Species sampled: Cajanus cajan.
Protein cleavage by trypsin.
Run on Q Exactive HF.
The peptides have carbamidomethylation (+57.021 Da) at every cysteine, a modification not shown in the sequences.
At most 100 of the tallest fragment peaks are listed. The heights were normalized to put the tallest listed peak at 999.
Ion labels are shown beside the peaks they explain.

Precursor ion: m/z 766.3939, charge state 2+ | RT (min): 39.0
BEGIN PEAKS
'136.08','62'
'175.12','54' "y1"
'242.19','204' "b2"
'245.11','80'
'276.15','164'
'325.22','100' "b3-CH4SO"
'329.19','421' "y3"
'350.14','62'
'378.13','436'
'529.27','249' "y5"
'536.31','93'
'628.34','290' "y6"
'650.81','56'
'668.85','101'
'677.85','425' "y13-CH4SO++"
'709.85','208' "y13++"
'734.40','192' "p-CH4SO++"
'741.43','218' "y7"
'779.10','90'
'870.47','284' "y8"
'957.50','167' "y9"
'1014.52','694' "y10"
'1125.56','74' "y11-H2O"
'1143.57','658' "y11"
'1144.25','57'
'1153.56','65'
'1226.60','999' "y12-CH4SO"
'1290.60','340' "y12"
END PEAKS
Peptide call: LKM[Oxidation]EGSEIVAEGPR
How sure: 99%
Lower-ranked matches: -
Modifications: oxidation on M3; Molecular formula: C64H110N18O23S; Bond coverage: 11 of 13; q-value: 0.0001; Stretches of unproven order: A10-E11, G12-P13